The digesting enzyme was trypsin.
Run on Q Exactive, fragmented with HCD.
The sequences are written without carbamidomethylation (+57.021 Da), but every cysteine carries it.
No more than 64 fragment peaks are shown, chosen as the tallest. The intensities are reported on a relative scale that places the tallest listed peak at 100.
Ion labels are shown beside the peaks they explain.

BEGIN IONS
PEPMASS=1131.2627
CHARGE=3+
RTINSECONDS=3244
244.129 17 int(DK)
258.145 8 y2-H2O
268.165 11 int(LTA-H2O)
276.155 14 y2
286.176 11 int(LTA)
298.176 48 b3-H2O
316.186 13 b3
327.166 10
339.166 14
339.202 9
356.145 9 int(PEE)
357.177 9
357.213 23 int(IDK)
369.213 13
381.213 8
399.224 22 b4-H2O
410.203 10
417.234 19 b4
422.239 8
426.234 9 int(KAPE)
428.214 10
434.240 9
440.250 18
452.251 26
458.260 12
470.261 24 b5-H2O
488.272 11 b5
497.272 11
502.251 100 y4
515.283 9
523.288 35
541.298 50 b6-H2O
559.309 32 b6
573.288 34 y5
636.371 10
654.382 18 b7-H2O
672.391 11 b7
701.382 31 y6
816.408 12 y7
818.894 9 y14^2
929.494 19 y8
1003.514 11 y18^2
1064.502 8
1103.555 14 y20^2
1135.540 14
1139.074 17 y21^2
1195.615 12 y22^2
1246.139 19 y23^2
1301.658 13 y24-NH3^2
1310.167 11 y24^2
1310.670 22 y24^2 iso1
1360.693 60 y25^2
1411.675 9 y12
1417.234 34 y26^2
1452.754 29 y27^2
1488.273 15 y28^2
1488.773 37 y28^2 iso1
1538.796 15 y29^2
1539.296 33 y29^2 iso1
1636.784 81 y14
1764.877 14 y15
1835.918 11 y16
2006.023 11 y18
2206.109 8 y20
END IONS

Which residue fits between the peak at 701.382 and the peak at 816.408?
Observed 115.026, residue mass 115.027, matched to aspartate (D).

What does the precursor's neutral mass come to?
It comes to 3390.766 Da, via (m/z − 1.00728) × 3.

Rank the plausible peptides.
TTLTAAITQTLAAEGLAKPQGYFDIDKAPEEK
Est. probability: 0.99

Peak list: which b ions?
b3, b4, b5, b6 and b7.